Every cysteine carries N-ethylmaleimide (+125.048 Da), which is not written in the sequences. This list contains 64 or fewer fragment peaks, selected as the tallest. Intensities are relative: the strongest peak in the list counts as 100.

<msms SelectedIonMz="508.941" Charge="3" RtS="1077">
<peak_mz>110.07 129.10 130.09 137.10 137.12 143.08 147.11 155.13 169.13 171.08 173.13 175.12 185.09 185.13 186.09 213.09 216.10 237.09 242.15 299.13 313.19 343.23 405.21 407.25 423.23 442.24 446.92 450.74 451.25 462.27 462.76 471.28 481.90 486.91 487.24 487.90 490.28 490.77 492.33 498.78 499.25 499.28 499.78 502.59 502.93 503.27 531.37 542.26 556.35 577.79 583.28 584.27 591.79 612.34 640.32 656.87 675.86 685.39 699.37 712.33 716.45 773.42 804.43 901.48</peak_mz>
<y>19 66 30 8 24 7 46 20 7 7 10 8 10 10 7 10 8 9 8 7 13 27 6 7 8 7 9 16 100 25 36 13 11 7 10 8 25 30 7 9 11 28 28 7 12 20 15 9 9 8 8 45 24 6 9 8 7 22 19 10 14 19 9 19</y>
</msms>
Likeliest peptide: [+26.0157]-ADKQDQKENVPVK (0.85); or something else (0.15)
Protein: Regulator of chromosome condensation (Rcc1, P25171); Species: Drosophila melanogaster; Observed mass: 1523.801 Da; Stretches of unproven order: A1-D2, K3-D5
Peak assignments: y1-H2O at 129.10; y1 at 147.11; b5 at 584.27; y8-NH3++ at 462.76; y1-NH3 at 130.09; y3 at 343.23; y8-H2O++ at 462.27; b10++ at 591.79; y6 at 685.39; p-NH3+++ at 503.27; a3 at 313.19; y8++ at 471.28; p-H2O+++ at 502.93; a2 at 185.09; b6 at 712.33; b2 at 213.09; y5 at 556.35; b9++ at 542.26; b11++ at 640.32; b10-NH3++ at 583.28; y11++ at 656.87; y7++ at 407.25

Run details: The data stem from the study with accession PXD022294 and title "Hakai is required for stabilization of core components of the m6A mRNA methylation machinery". The analysed material came from Drosophila melanogaster. Cleavage enzyme: trypsin. For these measurements the instrument was Q Exactive Plus and fragmentation was done by HCD.